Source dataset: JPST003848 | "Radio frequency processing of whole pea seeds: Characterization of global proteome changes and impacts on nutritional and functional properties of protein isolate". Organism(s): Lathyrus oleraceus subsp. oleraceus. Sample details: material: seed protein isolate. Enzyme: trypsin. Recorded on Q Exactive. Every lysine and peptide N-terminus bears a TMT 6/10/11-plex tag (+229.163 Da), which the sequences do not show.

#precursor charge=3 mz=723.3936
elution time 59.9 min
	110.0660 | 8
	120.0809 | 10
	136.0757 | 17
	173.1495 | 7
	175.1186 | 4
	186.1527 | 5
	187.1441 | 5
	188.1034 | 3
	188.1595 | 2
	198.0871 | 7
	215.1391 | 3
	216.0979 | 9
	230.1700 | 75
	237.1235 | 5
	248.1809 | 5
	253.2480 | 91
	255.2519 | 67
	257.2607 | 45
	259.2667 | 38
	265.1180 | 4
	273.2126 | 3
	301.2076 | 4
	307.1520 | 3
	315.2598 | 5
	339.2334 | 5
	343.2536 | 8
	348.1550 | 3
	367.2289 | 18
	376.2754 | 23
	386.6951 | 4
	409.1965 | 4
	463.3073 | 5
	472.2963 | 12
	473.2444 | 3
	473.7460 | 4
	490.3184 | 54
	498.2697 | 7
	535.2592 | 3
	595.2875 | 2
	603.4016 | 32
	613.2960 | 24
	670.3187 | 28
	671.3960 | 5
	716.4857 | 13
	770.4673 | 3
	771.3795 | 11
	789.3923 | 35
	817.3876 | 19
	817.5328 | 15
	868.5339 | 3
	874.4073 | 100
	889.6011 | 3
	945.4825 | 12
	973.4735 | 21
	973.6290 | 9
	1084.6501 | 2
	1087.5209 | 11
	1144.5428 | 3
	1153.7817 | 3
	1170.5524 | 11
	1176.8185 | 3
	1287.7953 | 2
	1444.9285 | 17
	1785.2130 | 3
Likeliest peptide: HMDGFGVNTYTLINK - almost certain, 99%
PTMs: only the fixed ones | Chemical formula: C92[13C]8H156N22[15N]2O27S | Explained intensity: 60% | Bond coverage: 13 of 14 | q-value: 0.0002 | Observed mass: 2167.159 Da | Order not shown by the fragments: T9-Y10
Interpreted peaks: {"874.4073": "b6", "230.1700": "cleaved tag", "490.3184": "y2", "789.3923": "a5", "603.4016": "y3", "670.3187": "b4", "613.2960": "b3", "376.2754": "y1", "973.4735": "b7", "817.3876": "b5", "367.2289": "b1", "136.0757": "imm Y", "817.5328": "y5", "716.4857": "y4", "945.4825": "a7", "1170.5524": "b9-H2O", "1087.5209": "b8", "120.0809": "imm F", "216.0979": "internal-NT", "498.2697": "b2", "198.0871": "internal-NT-H2O", "339.2334": "a1", "187.1441": "internal-TL-CO", "237.1235": "internal-TY-CO", "409.1965": "b5 2+", "265.1180": "internal-TY", "307.1520": "b3 2+", "188.1034": "internal-NT-CO", "535.2592": "b8-H2O 2+", "215.1391": "internal-TL", "595.2875": "b3-H2O"}